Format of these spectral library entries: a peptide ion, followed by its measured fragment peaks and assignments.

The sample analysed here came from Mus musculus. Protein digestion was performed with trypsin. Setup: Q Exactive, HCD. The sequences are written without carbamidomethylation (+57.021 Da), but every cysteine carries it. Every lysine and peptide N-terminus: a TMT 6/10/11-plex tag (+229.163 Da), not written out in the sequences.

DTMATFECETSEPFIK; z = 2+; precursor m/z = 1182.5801
<102.0553, 0.04> = immonium E
<110.0717, 0.04>
<120.0810, 0.12> = immonium F
<136.0758, 0.02>
<173.1497, 0.06>
<176.1594, 0.06>
<181.0608, 0.04>
<186.1531, 0.06>
<188.1595, 0.10>
<199.0715, 0.02>
<213.0876, 0.03>
<217.1333, 0.07> = internal-PF-CO
<222.1321, 0.02>
<227.1026, 0.05> = internal-EP
<230.1702, 0.79> = tag ion
<245.1283, 0.10> = internal-PF
<247.1966, 0.02>
<248.1807, 0.08>
<272.0699, 0.04> = internal-EC-H2O
<273.2122, 0.20>
<290.0808, 0.05> = internal-EC
<331.2544, 0.04>
<344.2124, 0.02>
<345.1970, 0.52> = b1
<363.2073, 0.02>
<376.2755, 1.00> = y1
<402.2188, 0.09>
<402.2545, 0.02>
<418.2495, 0.21> = a2
<428.2338, 0.06> = b2-H2O
<446.2447, 0.43> = b2
<459.3127, 0.05>
<489.3601, 0.32> = y2
<505.2645, 0.05>
<533.2571, 0.11>
<549.2903, 0.18> = a3
<559.2745, 0.05> = b3-H2O
<577.2852, 0.42> = b3
<578.3613, 0.02>
<588.3538, 0.02>
<620.3273, 0.11> = a4
<636.4265, 0.08> = y3
<648.3221, 0.45> = b4
<705.3356, 0.08>
<714.3949, 0.02>
<721.3735, 0.07> = a5
<731.3595, 0.16> = b5-H2O
<733.4802, 0.80> = y4
<749.3688, 0.30> = b5
<844.5118, 0.04> = y5-H2O
<862.5223, 0.02> = y5
<868.4423, 0.07> = a6
<878.4283, 0.10> = b6-H2O
<896.4374, 0.13> = b6
<949.5551, 0.06> = y6
<997.4844, 0.04> = a7
<1025.4806, 0.17> = b7
<1050.5991, 0.04> = y7
<1112.0139, 0.02>
<1184.7164, 0.03>
<1186.5149, 0.02>
<1315.5558, 0.02>
<1614.6649, 0.02>
<1633.6737, 0.04>
Confidence: 99%

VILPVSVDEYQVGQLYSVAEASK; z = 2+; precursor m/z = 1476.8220
<101.0714, 0.01> = immonium Q
<119.0495, 0.01>
<136.0758, 0.08> = immonium Y
<159.1129, 0.03> = internal-VS-CO
<169.1336, 0.07> = internal-PV-CO
<173.1496, 0.03>
<175.1565, 0.02>
<176.1599, 0.05>
<181.0974, 0.01>
<183.1130, 0.01>
<186.0871, 0.02> = internal-GQ
<186.1530, 0.05>
<187.1075, 0.02> = internal-VS
<188.1598, 0.12>
<197.1284, 0.04> = internal-PV
<217.0818, 0.01> = internal-DE-CO
<229.1659, 0.02>
<229.1849, 0.02>
<230.1703, 1.00> = tag ion
<245.0768, 0.03> = internal-DE
<247.1079, 0.01>
<266.1501, 0.05> = internal-PVS-H2O
<284.1606, 0.03> = internal-PVS
<292.1289, 0.02> = internal-YQ
<301.2438, 0.41> = a1
<302.1346, 0.02> = internal-SVD
<328.2360, 0.02>
<328.2548, 0.05>
<329.2386, 0.85> = b1
<344.1456, 0.01> = internal-VDE
<365.2177, 0.02>
<376.2757, 0.11> = y1
<408.1403, 0.01> = internal-DEY
<413.1666, 0.01>
<414.3279, 0.13> = a2
<441.3421, 0.06>
<442.3227, 0.74> = b2
<463.3081, 0.12> = y2
<480.2453, 0.01>
<498.2561, 0.02> = internal-PVSVD
<527.4120, 0.06> = a3
<534.3450, 0.12> = y3
<554.4050, 0.01>
<555.4071, 0.43> = b3
<627.2988, 0.02> = internal-PVSVDE
<645.3766, 0.01> = y4-H2O
<652.4595, 0.03> = b4
<663.3867, 0.06> = y4
<723.5332, 0.01> = a5
<734.4244, 0.09> = y5
<751.5272, 0.05> = b5
<820.5504, 0.02> = b6-H2O
<833.4922, 0.03> = y6
<838.5579, 0.03> = b6
<919.6175, 0.02> = b7-H2O
<920.5258, 0.05> = y7
<937.6276, 0.01> = b7
<1052.6573, 0.03> = b8
<1083.5880, 0.03> = y8
<1181.6945, 0.02> = b9
<1196.6777, 0.02> = y9
<1344.7568, 0.01> = b10
<1345.7588, 0.01> = b10 isotope
<1381.7537, 0.03> = y11
Confidence: 99%

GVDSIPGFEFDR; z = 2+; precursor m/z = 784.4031
<103.0547, 0.03>
<112.0873, 0.07> = immonium R-NH3
<115.0871, 0.03>
<116.0710, 0.10>
<120.0811, 0.31> = immonium F
<155.0816, 0.17> = internal-PG
<157.1084, 0.04> = y1-H2O
<158.0560, 0.05>
<158.0926, 0.13> = y1-NH3
<175.1191, 0.94> = y1
<177.1026, 0.04> = internal-GF-CO
<186.1532, 0.06>
<188.1597, 0.06>
<205.0972, 0.03> = internal-GF
<230.1703, 0.45> = tag ion
<249.1238, 0.03> = internal-FE-CO
<259.1968, 0.10> = a1
<263.1025, 0.04> = internal-FD
<273.1197, 0.10> = y2-NH3
<274.1550, 0.08>
<277.1184, 0.07> = internal-FE
<287.1917, 0.28> = b1
<290.1460, 0.04> = y2
<302.1499, 0.14> = internal-PGF
<358.2651, 0.25> = a2
<376.2763, 0.04>
<385.1869, 0.04>
<386.2601, 0.17> = b2
<403.1977, 0.06>
<403.2872, 0.04>
<413.1822, 0.03>
<420.1873, 0.05> = y3-NH3
<429.3025, 0.04>
<431.1928, 0.19> = internal-PGFE
<433.2975, 0.03>
<437.2146, 0.19> = y3
<501.2873, 1.00> = b3
<550.2681, 0.03>
<558.3104, 0.03>
<560.3248, 0.06> = a4
<570.3089, 0.11> = b4-H2O
<578.2611, 0.05> = internal-PGFEF
<588.3194, 0.77> = b4
<655.3967, 0.05>
<673.4084, 0.33> = a5
<683.3931, 0.09> = b5-H2O
<693.2872, 0.11> = internal-PGFEFD
<701.4032, 0.35> = b5
<710.3145, 0.03>
<807.3668, 0.07>
<850.3757, 0.08> = y7-NH3
<855.4763, 0.08> = b7
<867.3994, 0.27> = y7
<980.4894, 0.03> = y8
<1067.5166, 0.31> = y9
<1131.5851, 0.03> = b9
<1182.5387, 0.04> = y10
<1338.6309, 0.03>
<1339.6473, 0.03>
<1393.6556, 0.04>
<1395.6670, 0.05>
<1409.6714, 0.04>
<1410.6719, 0.10>
<1412.6749, 0.11>
Confidence: 99%